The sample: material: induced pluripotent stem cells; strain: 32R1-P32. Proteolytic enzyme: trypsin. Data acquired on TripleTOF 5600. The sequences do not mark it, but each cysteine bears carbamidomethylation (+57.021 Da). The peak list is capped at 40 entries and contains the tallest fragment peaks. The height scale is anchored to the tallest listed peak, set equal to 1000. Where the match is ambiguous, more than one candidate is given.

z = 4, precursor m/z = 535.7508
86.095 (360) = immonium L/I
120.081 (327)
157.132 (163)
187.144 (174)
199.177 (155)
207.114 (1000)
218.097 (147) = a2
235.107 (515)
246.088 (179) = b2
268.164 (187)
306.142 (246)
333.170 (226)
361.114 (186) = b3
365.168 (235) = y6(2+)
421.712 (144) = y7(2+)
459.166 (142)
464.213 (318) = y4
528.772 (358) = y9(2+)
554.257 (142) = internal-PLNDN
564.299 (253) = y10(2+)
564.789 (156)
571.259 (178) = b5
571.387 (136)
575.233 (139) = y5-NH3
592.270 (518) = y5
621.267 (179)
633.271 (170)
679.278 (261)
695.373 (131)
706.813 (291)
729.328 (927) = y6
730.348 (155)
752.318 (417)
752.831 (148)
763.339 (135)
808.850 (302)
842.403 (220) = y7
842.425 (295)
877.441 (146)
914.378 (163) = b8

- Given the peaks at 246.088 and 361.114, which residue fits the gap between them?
  A residue mass of 115.027, that of aspartate (D), matches the observed gap of 115.026.

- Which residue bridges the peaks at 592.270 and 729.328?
  Measured gap 137.058 versus residue mass 137.059: a match to histidine (H).

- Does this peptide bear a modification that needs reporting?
  None.

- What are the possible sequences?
  - NMDPLNDNVATLLHQSSDR: 0.99

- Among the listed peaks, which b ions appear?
  b2, b3, b5 and b8.

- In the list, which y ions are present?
  y4, y5, y6, y7, y9 and y10.

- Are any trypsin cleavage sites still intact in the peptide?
  No, none.